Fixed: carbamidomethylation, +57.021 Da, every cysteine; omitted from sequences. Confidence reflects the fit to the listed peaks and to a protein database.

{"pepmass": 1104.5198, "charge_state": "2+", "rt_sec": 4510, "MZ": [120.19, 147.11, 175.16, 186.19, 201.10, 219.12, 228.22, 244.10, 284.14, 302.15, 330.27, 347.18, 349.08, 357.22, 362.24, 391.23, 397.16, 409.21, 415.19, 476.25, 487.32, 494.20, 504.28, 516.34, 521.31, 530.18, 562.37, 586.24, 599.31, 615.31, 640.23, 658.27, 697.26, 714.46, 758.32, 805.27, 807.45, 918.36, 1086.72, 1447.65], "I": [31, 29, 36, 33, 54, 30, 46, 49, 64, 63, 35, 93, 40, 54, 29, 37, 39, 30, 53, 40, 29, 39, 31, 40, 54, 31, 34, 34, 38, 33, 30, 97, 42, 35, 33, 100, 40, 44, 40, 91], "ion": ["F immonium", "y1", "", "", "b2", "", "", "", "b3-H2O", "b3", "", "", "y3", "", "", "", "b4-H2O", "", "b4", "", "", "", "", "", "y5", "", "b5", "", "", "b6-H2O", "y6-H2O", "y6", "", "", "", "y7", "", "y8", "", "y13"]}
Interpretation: AETLM[Oxidation]AQPFDAVIFHGDSDK (firm, 99%)
Modified residues: oxidation on M5; Elemental formula: C97H146N24O33S; Precursor mass error: +2.1 ppm; Bonds covered: 11 of 19; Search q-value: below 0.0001; Neutral mass: 2207.025 Da; Residues the ladder does not order: A1-E2, A6-Q7, P8-V12, G16-D17, S18-D19

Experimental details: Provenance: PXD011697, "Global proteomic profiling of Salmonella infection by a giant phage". The sample originates from Salmonella phage SPN3US. Recorded for this sample: material: cells; medium: M9CA medium with glucose. Proteins were cut into peptides with trypsin. Note that the instrument was Orbitrap Fusion Lumos. Fragment masses are of low resolution, good to about 0.5 m/z.